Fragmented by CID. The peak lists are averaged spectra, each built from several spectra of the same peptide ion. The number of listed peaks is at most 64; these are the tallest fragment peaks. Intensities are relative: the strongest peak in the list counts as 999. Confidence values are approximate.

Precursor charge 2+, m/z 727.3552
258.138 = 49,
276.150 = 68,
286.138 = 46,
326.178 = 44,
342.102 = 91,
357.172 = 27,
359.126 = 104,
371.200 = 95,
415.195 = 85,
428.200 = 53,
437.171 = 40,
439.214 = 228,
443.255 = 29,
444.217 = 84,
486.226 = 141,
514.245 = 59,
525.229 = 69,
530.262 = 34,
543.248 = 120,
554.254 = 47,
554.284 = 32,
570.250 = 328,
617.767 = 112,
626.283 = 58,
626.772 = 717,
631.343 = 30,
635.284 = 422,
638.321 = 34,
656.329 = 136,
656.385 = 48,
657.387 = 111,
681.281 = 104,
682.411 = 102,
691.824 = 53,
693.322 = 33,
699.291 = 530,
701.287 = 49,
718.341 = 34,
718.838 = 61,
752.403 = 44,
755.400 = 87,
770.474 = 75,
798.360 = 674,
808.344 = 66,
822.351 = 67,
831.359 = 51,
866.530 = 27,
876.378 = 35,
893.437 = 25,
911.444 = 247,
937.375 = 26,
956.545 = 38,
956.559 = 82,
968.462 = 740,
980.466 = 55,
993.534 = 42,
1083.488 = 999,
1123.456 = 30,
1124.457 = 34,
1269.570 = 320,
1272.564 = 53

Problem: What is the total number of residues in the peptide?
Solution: Residue count: 12.

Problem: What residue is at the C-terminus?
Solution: K, lysine.

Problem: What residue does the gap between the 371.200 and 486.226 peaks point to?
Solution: They sit 115.026 apart, and that matches aspartate (D) (residue mass 115.027).

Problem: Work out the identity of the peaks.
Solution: [(258.138, "y2-H2O"), (276.150, "y2"), (286.138, "int. DGL"), (359.126, "int. WDG"), (371.200, "b3"), (415.195, "int. LWD"), (439.214, "y3"), (486.226, "b4"), (525.229, "b5-H2O"), (543.248, "b5"), (570.250, "y4"), (626.283, "y10-H2O++"), (626.772, "y10-NH3++"), (635.284, "y10++"), (638.321, "b6-H2O"), (656.329, "b6"), (681.281, "y5-H2O"), (691.824, "y11++"), (699.291, "y5"), (718.341, "precursor-H2O++"), (718.838, "precursor-NH3++"), (755.400, "b7"), (798.360, "y6"), (893.437, "y7-H2O"), (911.444, "y7"), (968.462, "y8"), (1083.488, "y9"), (1269.570, "y10")]

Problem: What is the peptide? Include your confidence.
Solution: ALWDGLVEMYEK (99%)

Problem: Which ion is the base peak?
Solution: The ion observed at m/z 1083.488 is y9. It represents the last 9 residues (DGLVEMYEK), charge 1+.

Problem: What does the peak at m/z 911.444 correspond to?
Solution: The identity of the m/z 911.444 peak is y7: the last 7 residues (LVEMYEK), charge 1+.

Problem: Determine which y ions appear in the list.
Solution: y2, y3, y4, y5, y6, y7, y8, y9, y10 and y11.